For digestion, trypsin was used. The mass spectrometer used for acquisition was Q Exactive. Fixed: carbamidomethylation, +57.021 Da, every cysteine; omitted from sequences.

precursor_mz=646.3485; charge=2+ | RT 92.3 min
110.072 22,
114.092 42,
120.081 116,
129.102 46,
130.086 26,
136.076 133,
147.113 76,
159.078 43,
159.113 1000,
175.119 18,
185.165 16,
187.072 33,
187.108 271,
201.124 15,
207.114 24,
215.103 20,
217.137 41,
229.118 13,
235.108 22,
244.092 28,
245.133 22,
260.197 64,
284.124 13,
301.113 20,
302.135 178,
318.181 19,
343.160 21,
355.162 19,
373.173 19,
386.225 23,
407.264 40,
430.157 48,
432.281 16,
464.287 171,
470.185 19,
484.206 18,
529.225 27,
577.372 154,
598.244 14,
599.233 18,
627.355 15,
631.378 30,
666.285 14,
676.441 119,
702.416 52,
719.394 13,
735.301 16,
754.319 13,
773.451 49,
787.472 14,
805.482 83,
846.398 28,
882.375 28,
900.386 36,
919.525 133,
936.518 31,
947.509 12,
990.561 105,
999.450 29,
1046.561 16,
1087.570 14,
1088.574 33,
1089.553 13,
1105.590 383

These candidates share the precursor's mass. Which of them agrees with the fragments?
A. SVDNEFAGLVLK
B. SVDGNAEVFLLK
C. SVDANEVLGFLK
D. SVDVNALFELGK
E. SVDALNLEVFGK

Choose C, SVDANEVLGFLK.

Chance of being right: 0.99
Identified fragments: {"a2": 159.113, "y10": 1105.590, "b2": 187.108, "b3": 302.135, "y4": 464.287, "y5": 577.372, "y8": 919.525, "y6": 676.441, "immonium F": 120.081, "y9": 990.561, "y7": 805.482, "y1": 147.113, "y2": 260.197, "internal-DANE": 430.157, "y1-H2O": 129.102, "internal-DA-CO": 159.078, "y3": 407.264, "internal-DA": 187.072, "internal-NE": 244.092, "y1-NH3": 130.086, "internal-NEV": 343.160, "internal-VD": 215.103, "internal-DAN": 301.113, "b4": 373.173, "b5-NH3": 470.185, "internal-LGF": 318.181, "b4-H2O": 355.162, "b6-NH3": 599.233, "internal-EV-CO": 201.124, "y7-H2O": 787.472, "b6-H2O": 598.244, "y10-H2O": 1087.570, "b3-H2O": 284.124, "internal-EV": 229.118}